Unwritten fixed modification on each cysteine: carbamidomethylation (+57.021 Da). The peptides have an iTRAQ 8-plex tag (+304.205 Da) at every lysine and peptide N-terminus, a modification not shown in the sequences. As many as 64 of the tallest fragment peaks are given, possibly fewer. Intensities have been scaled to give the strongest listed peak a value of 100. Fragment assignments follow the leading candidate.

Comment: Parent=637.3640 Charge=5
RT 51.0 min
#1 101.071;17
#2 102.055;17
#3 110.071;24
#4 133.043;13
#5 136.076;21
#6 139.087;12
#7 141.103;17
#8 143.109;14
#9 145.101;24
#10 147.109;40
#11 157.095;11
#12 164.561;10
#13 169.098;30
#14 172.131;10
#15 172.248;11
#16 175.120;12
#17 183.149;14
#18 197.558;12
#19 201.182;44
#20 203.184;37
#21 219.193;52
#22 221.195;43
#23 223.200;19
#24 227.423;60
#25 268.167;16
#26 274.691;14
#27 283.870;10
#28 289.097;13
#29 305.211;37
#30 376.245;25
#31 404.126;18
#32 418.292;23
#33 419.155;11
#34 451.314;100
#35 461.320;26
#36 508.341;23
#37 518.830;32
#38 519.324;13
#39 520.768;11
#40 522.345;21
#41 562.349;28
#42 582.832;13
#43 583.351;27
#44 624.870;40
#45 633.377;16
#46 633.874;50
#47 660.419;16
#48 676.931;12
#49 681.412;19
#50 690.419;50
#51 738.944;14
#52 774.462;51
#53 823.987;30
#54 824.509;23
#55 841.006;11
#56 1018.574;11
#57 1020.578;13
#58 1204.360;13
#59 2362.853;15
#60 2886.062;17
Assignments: [(451.31, "y1"), (1020.58, "y6"), (376.25, "b1"), (461.32, "b3++"), (518.83, "b4++"), (583.35, "b5++"), (633.87, "b6++"), (690.42, "b7++"), (738.94, "b8++"), (774.46, "b9++"), (823.99, "b10++"), (562.35, "y2-NH3"), (624.87, "b6-H2O++"), (681.41, "b7-H2O++"), (101.07, "imm(Q)"), (102.06, "imm(E)"), (133.04, "imm(C(cam))"), (305.21, "tag ion")]
Likeliest peptide: ALKDETLPAVICQDVDNLQK (0.99)
Mods: only the fixed ones; Formula: C118[13C]21H236N35[15N]3O43S; Monoisotopic mass: 3181.7785 Da; Share of listed intensity explained: 41%; Backbone bonds with an ion: 11 of 19; Residues whose order the peaks leave open: L2-K3, I11-D14, V15-Q19

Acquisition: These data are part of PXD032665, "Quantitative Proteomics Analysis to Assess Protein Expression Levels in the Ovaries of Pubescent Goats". The sample was taken from Capra hircus. The protease here was trypsin. Acquisition was done on Q Exactive HF.